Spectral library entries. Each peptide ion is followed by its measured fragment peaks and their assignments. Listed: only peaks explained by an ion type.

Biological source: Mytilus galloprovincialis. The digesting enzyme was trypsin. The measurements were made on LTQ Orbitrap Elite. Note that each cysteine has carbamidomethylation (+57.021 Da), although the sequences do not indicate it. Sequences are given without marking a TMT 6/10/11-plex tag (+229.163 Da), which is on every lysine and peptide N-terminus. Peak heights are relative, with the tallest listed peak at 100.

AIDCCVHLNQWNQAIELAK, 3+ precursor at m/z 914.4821
(110.069 69.8%) Imm-H
(133.043 12.9%) Imm-C(cam)
(230.170 57.3%) tag ion
(273.212 7.9%) a1
(301.207 10.6%) b1
(314.144 5.5%) int(NQA)
(356.193 5.3%) int(LNQ)
(365.191 8.1%) int(HLN)
(376.276 17.9%) y1
(414.291 9.1%) b2
(447.314 27.3%) y2
(529.319 31.2%) b3
(543.256 6.0%) b7 2+
(560.393 17.9%) y3
(656.820 12.5%) b9 2+
(689.349 24.3%) b4
(689.438 24.6%) y4
(802.521 15.9%) y5
(821.378 25.5%) a5
(849.379 81.7%) b5
(873.556 11.5%) y6
(920.449 44.8%) a6
(948.448 100.0%) b6
How sure: firm

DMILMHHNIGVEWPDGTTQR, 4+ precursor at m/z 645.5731
(102.055 4.9%) Imm-E
(110.071 62.7%) Imm-H
(159.092 100.0%) Imm-W
(175.119 22.4%) y1
(185.092 7.5%) int(PD-CO)
(213.087 8.3%) int(PD)
(224.114 4.9%) int(HN-CO)
(230.113 4.9%) int(TQ)
(230.170 31.2%) tag ion
(252.109 11.2%) int(HN)
(286.151 7.4%) y2-NH3
(345.197 12.1%) b1
(387.691 5.5%) y7 2+
(476.237 12.1%) b2
(554.287 9.3%) b7 2+
(561.328 6.5%) a3
(562.294 53.7%) y5
(589.321 28.3%) b3
(677.322 40.9%) y6
(702.406 45.7%) b4
(757.350 5.1%) y7-NH3
(774.374 60.7%) y7
(805.449 7.4%) a5
(833.447 67.3%) b5
(942.509 13.3%) a6
(960.455 17.1%) y8
(970.503 50.5%) b6
(1221.604 29.7%) b8
(1391.714 20.5%) b10
How sure: firm